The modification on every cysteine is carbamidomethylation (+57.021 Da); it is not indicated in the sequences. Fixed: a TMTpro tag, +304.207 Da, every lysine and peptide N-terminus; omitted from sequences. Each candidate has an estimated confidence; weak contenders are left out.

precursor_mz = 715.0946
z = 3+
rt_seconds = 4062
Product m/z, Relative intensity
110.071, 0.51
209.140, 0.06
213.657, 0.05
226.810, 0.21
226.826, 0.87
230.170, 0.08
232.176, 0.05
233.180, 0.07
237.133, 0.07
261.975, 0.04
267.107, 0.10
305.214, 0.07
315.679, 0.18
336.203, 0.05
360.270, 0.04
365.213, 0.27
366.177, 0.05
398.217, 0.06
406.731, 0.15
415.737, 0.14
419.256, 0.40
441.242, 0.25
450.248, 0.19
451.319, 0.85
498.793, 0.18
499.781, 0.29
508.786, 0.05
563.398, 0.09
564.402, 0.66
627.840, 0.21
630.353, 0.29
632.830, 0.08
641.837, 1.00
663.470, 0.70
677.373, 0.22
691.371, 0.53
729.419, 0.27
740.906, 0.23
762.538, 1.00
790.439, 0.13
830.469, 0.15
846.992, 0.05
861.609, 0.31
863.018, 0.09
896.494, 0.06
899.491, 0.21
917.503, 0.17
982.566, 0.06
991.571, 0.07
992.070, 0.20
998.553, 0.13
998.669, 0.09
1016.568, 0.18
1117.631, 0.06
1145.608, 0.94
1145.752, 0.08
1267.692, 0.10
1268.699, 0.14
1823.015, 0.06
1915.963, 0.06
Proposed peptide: NPNVTSVEHVVVLK, 99%
Chemical formula: C84[13C]14H165N21[15N]4O27
Calculated mass: 2142.2658 Da
Cleavages seen: 12 of 13
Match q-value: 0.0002
Precursor neutral mass: 2142.262 Da
Stretches of unproven order: P2-N3
Identified fragments: 110.07 imm H; 209.14 internal-HV-CO; 237.13 internal-HV; 267.11 internal-EH; 305.21 whole tag; 336.20 internal-HVV; 366.18 internal-VEH; 419.26 b1; 451.32 y1; 564.40 y2; 630.35 b3; 632.83 b9-H2O 2+; 641.84 b9 2+; 663.47 y3; 691.37 b10 2+; 729.42 b4; 740.91 b11 2+; 762.54 y4; 790.44 b12 2+; 830.47 b5; 861.61 y5; 863.02 y13 2+; 899.49 b6-H2O; 917.50 b6; 998.55 b7-H2O; 998.67 y6; 1016.57 b7; 1145.61 b8

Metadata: Protein digestion was performed with trypsin. Data were collected on Orbitrap Fusion Lumos.